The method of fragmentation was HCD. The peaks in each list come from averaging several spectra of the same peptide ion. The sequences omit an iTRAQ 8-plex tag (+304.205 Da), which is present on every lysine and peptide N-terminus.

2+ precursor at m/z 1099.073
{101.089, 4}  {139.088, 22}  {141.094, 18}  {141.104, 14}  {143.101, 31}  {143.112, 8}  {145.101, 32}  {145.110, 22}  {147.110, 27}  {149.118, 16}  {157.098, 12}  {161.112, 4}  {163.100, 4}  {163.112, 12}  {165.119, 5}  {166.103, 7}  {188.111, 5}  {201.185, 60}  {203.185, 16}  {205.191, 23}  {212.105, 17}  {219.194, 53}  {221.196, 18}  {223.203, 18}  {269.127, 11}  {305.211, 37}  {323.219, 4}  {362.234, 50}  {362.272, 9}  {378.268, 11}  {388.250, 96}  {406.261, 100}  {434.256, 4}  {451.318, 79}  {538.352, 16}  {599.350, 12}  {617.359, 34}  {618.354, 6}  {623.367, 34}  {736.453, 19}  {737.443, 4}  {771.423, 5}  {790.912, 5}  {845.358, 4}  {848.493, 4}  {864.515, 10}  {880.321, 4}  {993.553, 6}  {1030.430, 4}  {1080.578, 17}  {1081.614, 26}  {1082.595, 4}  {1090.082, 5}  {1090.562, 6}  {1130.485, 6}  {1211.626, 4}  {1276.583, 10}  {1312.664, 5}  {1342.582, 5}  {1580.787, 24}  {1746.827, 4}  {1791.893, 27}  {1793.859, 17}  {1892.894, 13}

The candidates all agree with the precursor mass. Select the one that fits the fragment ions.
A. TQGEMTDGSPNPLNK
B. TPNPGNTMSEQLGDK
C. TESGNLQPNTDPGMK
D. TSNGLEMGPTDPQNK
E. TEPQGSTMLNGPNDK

Answer: B

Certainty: high
Fragment annotation:
- y1, 451.318
- y3, 623.367
- y4, 736.453
- y5, 864.515
- y6, 993.553
- y7, 1080.578
- y8, 1211.626
- y9, 1312.664
- y12, 1580.787
- y12(2+), 790.912
- y14, 1791.893
- b1, 406.261
- b3, 617.359
- b5, 771.423
- b14, 1746.827
- b3-18, 599.350
- a1, 378.268
- prec-18(2+), 1090.082
- prec-17(2+), 1090.562
- internal NPG, 269.127
- cleaved tag, 305.211
- b3+i, 618.354